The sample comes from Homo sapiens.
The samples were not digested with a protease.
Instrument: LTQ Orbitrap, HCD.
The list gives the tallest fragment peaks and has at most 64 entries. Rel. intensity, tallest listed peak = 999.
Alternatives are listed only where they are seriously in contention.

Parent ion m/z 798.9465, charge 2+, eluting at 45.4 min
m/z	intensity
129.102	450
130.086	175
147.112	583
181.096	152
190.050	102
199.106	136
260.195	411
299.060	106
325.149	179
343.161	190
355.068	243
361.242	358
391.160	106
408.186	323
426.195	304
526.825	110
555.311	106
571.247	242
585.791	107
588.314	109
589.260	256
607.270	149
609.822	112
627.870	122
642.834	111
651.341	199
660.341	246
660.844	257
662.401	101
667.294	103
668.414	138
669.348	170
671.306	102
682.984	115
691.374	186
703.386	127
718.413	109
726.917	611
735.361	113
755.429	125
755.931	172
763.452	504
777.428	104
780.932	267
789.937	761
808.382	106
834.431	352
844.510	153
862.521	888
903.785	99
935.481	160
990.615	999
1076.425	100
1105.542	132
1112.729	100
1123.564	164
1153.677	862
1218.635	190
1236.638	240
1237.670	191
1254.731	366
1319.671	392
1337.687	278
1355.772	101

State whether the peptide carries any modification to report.
No modifications to list.

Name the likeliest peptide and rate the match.
SGPTTYKVTSTLTIK
Chance of being right: 99%

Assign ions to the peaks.
147.112	y1+
260.195	y2+
361.242	y3+
662.401	y6+
763.452	y7+
862.521	y8+
990.615	y9+
1153.677	y10+
1254.731	y11+
627.870	y11++
1355.772	y12+
726.917	y13++
755.429	y14++
343.161	b4+
607.270	b6+
735.361	b7+
834.431	b8+
935.481	b9+
1123.564	b11+
1236.638	b12+
1337.687	b13+
669.348	b13++
129.102	y1-H2O+
130.086	y1-NH3+
844.510	y8-H2O+
325.149	b4-H2O+
426.195	b5-H2O+
589.260	b6-H2O+
1105.542	b11-H2O+
1218.635	b12-H2O+
609.822	b12-H2O++
1319.671	b13-H2O+
660.341	b13-H2O++
789.937	p-H2O++
181.096	internal PT-H2O
199.106	internal PT
660.844	b13-H2O++ iso1
755.931	y14++ iso1